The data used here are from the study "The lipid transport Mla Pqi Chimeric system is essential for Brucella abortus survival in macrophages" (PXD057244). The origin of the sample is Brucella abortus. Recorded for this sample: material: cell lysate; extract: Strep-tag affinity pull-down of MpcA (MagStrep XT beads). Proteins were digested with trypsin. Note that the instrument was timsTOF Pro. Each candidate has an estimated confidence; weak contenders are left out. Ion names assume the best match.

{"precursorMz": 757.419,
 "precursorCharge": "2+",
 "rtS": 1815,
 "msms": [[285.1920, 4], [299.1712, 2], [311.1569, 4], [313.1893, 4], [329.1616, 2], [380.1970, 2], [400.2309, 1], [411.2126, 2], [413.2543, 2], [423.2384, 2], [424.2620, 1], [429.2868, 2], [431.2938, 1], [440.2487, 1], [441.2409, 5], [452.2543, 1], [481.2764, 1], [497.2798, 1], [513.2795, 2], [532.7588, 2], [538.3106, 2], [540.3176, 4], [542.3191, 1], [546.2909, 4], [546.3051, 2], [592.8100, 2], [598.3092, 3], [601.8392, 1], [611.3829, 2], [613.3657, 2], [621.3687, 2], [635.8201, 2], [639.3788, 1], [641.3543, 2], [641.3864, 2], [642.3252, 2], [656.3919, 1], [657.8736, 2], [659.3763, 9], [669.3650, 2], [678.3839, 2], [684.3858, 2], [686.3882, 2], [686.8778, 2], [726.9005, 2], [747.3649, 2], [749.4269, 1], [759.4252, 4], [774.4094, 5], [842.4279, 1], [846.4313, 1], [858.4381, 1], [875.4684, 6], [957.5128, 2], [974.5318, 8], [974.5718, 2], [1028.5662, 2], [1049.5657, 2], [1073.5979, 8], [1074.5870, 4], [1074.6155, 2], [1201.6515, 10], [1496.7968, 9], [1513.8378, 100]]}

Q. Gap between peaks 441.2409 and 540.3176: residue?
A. For a gap of 99.0767, the match is valine (V), with residue mass 99.0684.

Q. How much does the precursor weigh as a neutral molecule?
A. 1512.823 Da, from (m/z − 1.00728) × 2.

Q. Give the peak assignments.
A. 546.3051 -> y4; 659.3763 -> y5 +L; 774.4094 -> y6 +D; 875.4684 -> y7 +T; 974.5318 -> y8 +V; 1073.5979 -> y9 +V; 1201.6515 -> y10 +Q; 657.8736 -> y11²⁺ +L; 686.3882 -> y12²⁺ +G; 313.1893 -> b4; 441.2409 -> b5 +Q; 540.3176 -> b6 +V; 639.3788 -> b7 +V; 858.4381 -> y7-NH3; 957.5128 -> y8-NH3; 592.8100 -> y10-NH3²⁺; 423.2384 -> b5-H2O; 621.3687 -> b7-H2O; 285.1920 -> a4; 413.2543 -> a5; 1513.8378 -> p; 299.1712 -> int(GLQ); 513.2795 -> int(LRNE)

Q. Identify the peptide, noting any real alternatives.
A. AAGLQVVTDLRNEK - 99%

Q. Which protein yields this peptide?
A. Threonine--tRNA ligase (thrS, Q57D65), residues 578 to 591.

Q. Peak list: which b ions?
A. b4, b5, b6 and b7.

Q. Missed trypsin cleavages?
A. 1 altogether: after R11.